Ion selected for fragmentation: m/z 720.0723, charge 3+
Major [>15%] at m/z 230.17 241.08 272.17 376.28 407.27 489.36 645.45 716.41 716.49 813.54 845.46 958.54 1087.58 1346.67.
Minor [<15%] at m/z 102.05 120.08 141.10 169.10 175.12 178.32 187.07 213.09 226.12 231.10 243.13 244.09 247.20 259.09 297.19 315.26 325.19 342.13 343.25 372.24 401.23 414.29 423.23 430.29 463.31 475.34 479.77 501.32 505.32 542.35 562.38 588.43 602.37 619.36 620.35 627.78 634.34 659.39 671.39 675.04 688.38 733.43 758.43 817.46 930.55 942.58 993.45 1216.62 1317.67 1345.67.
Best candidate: (tmt)-ISATGGEIEEEPAGVLK(tmt) (99%)
Modifications: a TMT 6/10/11-plex tag on the N-terminus and a TMT 6/10/11-plex tag on K17; Elemental formula: C89[13C]8H162N20[15N]2O32; Theoretical neutral mass: 2157.1935 Da; Bond coverage: 16 of 16; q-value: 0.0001; Protein: Dysferlin (Dysf, Q9ESD7); Neutral mass: 2157.195 Da
Identified fragments: [(845.46, "b(7)"), (813.54, "y(6)"), (376.28, "y(1)"), (489.36, "y(2)"), (645.45, "y(4)"), (958.54, "b(8)"), (230.17, "intact tag"), (716.49, "y(5)"), (407.27, "y(6)²⁺"), (1346.67, "b(11) M+1"), (716.41, "b(6)"), (1087.58, "b(9)"), (241.08, "EE-H2O internal"), (1345.67, "b(11)"), (259.09, "EE internal"), (226.12, "PAG internal"), (602.37, "b(4)"), (102.05, "imm. E"), (588.43, "y(3)"), (1216.62, "b(10)"), (817.46, "a(7)"), (343.25, "b(1)"), (659.39, "b(5)"), (169.10, "PA internal"), (243.13, "EI internal"), (501.32, "b(3)"), (141.10, "PA-CO internal"), (325.19, "PAGV internal"), (430.29, "b(2)"), (942.58, "y(7)"), (930.55, "a(8)"), (315.26, "a(1)"), (244.09, "GGE internal"), (1317.67, "a(11)"), (187.07, "GE internal"), (231.10, "EE-CO internal")]

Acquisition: Species of origin: Mus musculus. The digest was prepared with trypsin. MS instrument: Orbitrap Fusion Lumos.